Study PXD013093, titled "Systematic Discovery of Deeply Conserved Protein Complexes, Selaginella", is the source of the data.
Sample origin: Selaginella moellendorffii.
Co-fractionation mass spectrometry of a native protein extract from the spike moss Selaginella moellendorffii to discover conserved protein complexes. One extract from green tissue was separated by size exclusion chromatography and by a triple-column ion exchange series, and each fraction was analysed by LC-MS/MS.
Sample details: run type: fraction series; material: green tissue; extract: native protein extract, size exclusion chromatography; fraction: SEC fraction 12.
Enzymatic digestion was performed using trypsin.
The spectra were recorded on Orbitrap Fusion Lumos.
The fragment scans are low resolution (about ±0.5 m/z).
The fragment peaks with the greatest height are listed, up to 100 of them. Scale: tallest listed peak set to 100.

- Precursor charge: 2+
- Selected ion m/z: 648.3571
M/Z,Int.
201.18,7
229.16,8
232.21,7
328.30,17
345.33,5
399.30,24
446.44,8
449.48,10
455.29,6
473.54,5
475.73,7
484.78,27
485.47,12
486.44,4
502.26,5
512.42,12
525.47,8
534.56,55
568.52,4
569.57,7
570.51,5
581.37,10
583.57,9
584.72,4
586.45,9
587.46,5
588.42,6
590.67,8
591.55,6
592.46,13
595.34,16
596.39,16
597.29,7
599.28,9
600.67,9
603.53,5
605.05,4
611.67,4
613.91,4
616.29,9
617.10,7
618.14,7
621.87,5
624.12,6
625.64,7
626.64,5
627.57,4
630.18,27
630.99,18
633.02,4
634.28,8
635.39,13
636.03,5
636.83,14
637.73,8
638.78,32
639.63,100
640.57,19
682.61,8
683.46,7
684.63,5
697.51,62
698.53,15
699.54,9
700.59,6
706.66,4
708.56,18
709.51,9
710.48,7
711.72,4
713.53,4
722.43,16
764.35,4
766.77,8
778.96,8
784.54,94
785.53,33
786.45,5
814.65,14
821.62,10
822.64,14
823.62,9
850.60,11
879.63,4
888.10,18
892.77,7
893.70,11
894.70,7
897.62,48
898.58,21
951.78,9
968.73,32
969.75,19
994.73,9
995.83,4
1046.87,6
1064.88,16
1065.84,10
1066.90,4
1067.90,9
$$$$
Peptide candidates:
1. DIVALSGGHTIGR (prob. 50%)
2. DIVALSGGHTLGR (prob. 50%)
Observed mass: 1294.700 Da
Ion assignments for the first candidate:
639.63  precursor-H2O++
784.54  y8+
697.51  y7+
534.56  y11++
897.62  y9+
785.53  y8+ iso1
968.73  y10+
399.30  b4+
898.58  y9+ iso1
969.75  y10+ iso1
328.30  b3+
698.53  y7+ iso1
512.42  b5+
850.60  b9+
581.37  b6-H2O+
449.48  y9++
583.57  y5+
446.44  y4+
229.16  b2+
201.18  a2+
232.21  y2+
345.33  y3+
584.72  y5+ iso1
713.53  b8+
879.63  y9-H2O+